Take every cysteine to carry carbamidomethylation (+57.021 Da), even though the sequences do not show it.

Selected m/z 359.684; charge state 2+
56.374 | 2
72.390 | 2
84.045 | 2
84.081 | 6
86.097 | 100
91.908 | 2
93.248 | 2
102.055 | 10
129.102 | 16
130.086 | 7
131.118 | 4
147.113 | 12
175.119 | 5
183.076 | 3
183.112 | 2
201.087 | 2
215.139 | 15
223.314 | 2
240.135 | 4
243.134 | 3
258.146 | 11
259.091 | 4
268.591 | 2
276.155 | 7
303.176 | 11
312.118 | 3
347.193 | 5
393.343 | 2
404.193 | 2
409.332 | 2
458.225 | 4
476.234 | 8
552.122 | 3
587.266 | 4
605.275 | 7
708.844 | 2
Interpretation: IEEAVSA
ID confidence: 95%
Other candidates: none
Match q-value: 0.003
Termini: one end was not made by the enzyme
Residues whose order the peaks leave open: V5-A7
Annotated peaks:
56.374 | 2 [none]
72.390 | 2 [none]
84.045 | 2 [imm E-H2O]
84.081 | 6 [none]
86.097 | 100 [imm L/I]
91.908 | 2 [none]
93.248 | 2 [none]
102.055 | 10 [imm E]
129.102 | 16 [none]
130.086 | 7 [none]
131.118 | 4 [none]
147.113 | 12 [none]
175.119 | 5 [none]
183.076 | 3 [int(EA-H2O)]
183.112 | 2 [none]
201.087 | 2 [int(EA)]
215.139 | 15 [a(2)]
223.314 | 2 [none]
240.135 | 4 [none]
243.134 | 3 [b(2)]
258.146 | 11 [y(3)-H2O]
259.091 | 4 [int(EE)]
268.591 | 2 [none]
276.155 | 7 [y(3)]
303.176 | 11 [none]
312.118 | 3 [none]
347.193 | 5 [y(4)]
393.343 | 2 [none]
404.193 | 2 [none]
409.332 | 2 [none]
458.225 | 4 [y(5)-H2O]
476.234 | 8 [y(5)]
552.122 | 3 [none]
587.266 | 4 [y(6)-H2O]
605.275 | 7 [y(6)]
708.844 | 2 [none]

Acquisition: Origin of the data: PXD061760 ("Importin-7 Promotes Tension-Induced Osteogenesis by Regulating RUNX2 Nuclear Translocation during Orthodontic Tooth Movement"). This one is from Rattus norvegicus. Conditions of this sample: material: bone marrow mesenchymal stem cells (lysate); pull-down: anti-IPO7 antibody; extract: immunoprecipitate. Cleavage enzyme: trypsin. The instrument in this experiment was Q Exactive. Fragment peaks have been charge-reduced to 1+ wherever their charge could be determined.